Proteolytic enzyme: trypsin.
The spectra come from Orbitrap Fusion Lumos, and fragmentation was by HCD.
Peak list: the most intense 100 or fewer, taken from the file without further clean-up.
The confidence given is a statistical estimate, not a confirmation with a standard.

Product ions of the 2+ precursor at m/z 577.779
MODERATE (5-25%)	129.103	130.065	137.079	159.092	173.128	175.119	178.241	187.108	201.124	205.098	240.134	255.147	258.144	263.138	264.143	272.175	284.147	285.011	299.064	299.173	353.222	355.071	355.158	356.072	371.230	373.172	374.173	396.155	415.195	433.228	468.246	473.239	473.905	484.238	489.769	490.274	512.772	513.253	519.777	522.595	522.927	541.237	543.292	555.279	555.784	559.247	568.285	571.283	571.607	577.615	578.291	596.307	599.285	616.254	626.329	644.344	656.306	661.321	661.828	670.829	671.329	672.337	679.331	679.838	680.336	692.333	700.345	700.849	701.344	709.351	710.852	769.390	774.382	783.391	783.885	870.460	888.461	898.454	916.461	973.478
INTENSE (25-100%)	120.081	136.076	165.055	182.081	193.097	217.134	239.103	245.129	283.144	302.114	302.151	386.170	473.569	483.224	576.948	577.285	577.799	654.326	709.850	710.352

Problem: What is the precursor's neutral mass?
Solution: It is 1153.543 Da, since (m/z − 1.00728) × 2 gives that value.

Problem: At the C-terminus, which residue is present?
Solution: The residue is tyrosine (Y).

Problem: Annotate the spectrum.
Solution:
* 120.081 = F immonium
* 136.076 = Y immonium
* 137.079 = Y immonium isotope
* 159.092 = W immonium
* 182.081 = y1
* 239.103 = y2
* 240.134 = b2-H2O
* 258.144 = b2
* 302.151 = int. PFG
* 355.158 = b3-H2O
* 373.172 = b3
* 386.170 = y3
* 415.195 = int. DWL
* 483.224 = y4
* 513.253 = y8++
* 541.237 = b4-H2O
* 543.292 = int. KDWL
* 559.247 = b4
* 596.307 = y5
* 644.344 = a5
* 654.326 = b5-H2O
* 672.337 = b5
* 769.390 = b6
* 888.461 = a7
* 898.454 = b7-H2O
* 916.461 = b7
* 973.478 = b8

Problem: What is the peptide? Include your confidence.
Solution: {"EKDWLPFGY": 0.99}

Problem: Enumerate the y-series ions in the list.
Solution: y1, y2, y3, y4, y5 and y8.

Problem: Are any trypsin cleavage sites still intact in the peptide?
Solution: Number missed: 1, directly after K2.